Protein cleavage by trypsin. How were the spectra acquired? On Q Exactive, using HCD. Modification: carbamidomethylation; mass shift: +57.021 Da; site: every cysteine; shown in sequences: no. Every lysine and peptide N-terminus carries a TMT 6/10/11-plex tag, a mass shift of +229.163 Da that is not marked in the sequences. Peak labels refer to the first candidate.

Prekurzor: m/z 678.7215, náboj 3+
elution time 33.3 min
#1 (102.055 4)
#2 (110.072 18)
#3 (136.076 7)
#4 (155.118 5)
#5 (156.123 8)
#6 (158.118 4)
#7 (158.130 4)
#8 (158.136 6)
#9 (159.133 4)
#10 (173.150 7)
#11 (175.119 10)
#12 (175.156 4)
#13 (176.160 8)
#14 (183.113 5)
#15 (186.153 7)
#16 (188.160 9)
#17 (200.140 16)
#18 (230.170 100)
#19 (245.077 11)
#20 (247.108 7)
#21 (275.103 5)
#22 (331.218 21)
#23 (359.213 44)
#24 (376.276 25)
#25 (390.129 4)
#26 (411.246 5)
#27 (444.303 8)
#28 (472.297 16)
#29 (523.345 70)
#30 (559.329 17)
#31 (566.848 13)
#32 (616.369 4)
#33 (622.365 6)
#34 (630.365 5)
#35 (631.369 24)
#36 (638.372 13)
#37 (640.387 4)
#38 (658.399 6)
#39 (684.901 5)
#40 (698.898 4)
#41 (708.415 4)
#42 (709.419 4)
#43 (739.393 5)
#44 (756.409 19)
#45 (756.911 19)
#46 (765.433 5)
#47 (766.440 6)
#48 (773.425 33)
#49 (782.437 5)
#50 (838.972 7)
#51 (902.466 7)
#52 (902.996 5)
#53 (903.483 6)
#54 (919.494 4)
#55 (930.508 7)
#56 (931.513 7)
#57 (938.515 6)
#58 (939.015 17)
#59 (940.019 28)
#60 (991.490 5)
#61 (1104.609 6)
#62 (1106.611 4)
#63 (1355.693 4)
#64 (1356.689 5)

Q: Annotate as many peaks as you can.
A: 376.276: y1 +K, 523.345: y2 +F, 638.372: y3 +D, 566.848: y5 2+ +KH, 631.369: y6 2+ +E, 359.213: b1 +E, 472.297: b2 +I, 559.329: b3 +S, 658.399: b4 +V, 773.425: b5 +D, 902.466: b6 +E, 630.365: b7 2+ +K, 698.898: b8 2+ +H, 756.409: b9 2+ +D, 622.365: y6-H2O 2+, 640.387: b4-H2O, 331.218: a1, 444.303: a2, 245.077: DE internal, 739.393: DEKH internal, 102.055: imm. E, 110.072: imm. H, 230.170: whole tag, 756.911: b9 2+ isotope

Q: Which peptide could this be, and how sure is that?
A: EISVDEKHDFK
Probability correct: 0.99